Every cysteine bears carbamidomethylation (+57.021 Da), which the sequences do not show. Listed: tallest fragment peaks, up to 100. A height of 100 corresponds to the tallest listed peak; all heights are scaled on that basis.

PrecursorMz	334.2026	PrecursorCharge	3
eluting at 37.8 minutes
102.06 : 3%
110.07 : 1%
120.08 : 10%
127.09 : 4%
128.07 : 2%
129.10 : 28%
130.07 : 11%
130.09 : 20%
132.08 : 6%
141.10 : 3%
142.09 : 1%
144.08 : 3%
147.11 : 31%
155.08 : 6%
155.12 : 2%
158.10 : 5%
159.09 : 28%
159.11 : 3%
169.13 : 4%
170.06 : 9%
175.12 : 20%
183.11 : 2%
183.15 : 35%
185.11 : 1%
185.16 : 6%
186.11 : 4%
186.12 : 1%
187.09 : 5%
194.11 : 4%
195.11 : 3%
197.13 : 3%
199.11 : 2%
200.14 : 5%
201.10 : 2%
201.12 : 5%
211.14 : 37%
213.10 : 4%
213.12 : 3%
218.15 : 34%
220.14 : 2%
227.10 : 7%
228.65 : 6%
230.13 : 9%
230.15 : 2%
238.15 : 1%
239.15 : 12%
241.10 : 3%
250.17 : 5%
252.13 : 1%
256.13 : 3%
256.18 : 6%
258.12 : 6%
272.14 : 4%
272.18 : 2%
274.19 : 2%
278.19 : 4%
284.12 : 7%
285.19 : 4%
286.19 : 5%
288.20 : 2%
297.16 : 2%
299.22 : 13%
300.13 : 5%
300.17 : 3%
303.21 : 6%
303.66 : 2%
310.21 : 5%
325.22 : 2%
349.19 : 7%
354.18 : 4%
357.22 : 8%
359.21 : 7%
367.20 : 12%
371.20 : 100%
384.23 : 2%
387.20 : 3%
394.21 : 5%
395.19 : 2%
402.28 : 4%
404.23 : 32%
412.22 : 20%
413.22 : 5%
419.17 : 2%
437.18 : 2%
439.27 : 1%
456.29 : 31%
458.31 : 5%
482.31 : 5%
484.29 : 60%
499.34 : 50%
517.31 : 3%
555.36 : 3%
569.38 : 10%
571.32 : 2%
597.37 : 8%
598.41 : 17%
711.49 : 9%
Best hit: VRDLLWAK
Chance of being right: 99%
Mods: none | Calculated monoisotopic mass: 999.5866 Da | Explained intensity: 51% | Bonds covered: 6 of 7 | Species: Homo sapiens | Observed mass: 999.586 Da | Order not fixed by the main ion series: V1-R2
Peak assignments: y1 = 147.11 | y2 = 218.15 | y3 = 404.23 | y4 = 517.31 | b2 = 256.18 | b3 = 371.20 | b3²⁺ = 186.11 | b4 = 484.29 | b5 = 597.37 | y1-H2O = 129.10 | y1-NH3 = 130.09 | y2-H2O = 200.14 | y2-NH3 = 201.12 | y3-NH3 = 387.20 | y3-NH3²⁺ = 194.11 | b2-NH3 = 239.15 | b2-NH3²⁺ = 120.08 | b3-NH3 = 354.18 | a4 = 456.29 | a5 = 569.38 | internal-WA-CO = 230.13 | internal-WA = 258.12 | internal-RD = 272.14 | internal-LW-CO = 272.18 | internal-LW = 300.17 | imm(W) = 159.09

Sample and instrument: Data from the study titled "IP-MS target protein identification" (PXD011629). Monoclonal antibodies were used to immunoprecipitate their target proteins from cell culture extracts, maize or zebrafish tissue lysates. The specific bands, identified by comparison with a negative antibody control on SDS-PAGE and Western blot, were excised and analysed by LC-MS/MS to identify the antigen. Conditions of this sample: material: SDS-PAGE gel band of immunoprecipitate; treatment: immunoprecipitation with monoclonal antibody; extract: antibody pull-down, in-gel digest. Digestion enzyme: trypsin. Note that fragmentation was by HCD.